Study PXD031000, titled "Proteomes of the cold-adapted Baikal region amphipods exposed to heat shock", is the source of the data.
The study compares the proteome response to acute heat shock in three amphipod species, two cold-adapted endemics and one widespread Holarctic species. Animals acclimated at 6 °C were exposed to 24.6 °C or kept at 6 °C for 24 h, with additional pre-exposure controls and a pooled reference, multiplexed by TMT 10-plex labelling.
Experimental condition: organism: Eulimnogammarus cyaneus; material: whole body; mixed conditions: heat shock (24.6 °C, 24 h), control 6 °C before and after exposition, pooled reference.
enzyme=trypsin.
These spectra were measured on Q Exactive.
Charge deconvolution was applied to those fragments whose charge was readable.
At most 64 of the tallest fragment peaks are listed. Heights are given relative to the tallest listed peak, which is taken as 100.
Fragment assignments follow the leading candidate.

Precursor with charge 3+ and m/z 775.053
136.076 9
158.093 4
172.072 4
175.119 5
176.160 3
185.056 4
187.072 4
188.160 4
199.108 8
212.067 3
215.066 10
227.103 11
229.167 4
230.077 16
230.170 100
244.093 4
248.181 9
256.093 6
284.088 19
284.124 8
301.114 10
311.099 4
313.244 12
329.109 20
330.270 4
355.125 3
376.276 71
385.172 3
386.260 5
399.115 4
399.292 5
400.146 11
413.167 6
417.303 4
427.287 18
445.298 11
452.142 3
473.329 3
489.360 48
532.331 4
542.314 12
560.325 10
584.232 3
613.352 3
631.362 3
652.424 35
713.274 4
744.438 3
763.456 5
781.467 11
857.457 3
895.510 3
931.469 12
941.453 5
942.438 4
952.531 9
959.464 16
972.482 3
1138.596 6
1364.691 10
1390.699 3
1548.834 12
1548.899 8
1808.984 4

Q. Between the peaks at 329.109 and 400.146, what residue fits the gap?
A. The step is 71.037; alanine (A) has residue mass 71.037 and matches it.

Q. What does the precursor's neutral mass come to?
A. By the relation M = (m/z − 1.00728) × 3, M is 2322.137 Da.

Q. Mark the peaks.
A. 376.276 [y1] | 489.360 [y2] | 652.424 [y3] | 781.467 [y4] | 895.510 [y5] | 952.531 [y6] | 1138.596 [y8] | 1364.691 [y10] | 1808.984 [y12] | 215.066 [b2] | 329.109 [b3] | 400.146 [b4] | 959.464 [b7] | 763.456 [y4-H2O] | 311.099 [b3-H2O] | 941.453 [b7-H2O] | 942.438 [b7-NH3] | 187.072 [a2] | 301.114 [a3] | 931.469 [a7] | 172.072 [int GN] | 199.108 [int PE-CO] | 227.103 [int PE] | 230.077 [int DN] | 244.093 [int NE] | 284.124 [int PEG] | 413.167 [int PEGE] | 417.303 [int SK[TMT6plex]-CO] | 427.287 [int SK[TMT6plex]-H2O] | 445.298 [int SK[TMT6plex]] | 542.314 [int DSK[TMT6plex]-H2O] | 560.325 [int DSK[TMT6plex]] | 584.232 [int PEGEGN] | 631.362 [int ADSK[TMT6plex]] | 136.076 [immonium Y] | 230.170 [whole tag]

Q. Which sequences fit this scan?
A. [Acetyl]-GDNADSK[TMT6plex]PEGEGNEYIK[TMT6plex]
Probability correct: 99%

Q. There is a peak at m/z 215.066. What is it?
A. The signal at m/z 215.066 is annotated b2: the first 2 residues (GD), charge 1+.

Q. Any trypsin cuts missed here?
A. None.

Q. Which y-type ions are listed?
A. y1, y2, y3, y4, y5, y6, y8, y10 and y12.

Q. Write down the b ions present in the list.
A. b2, b3, b4 and b7.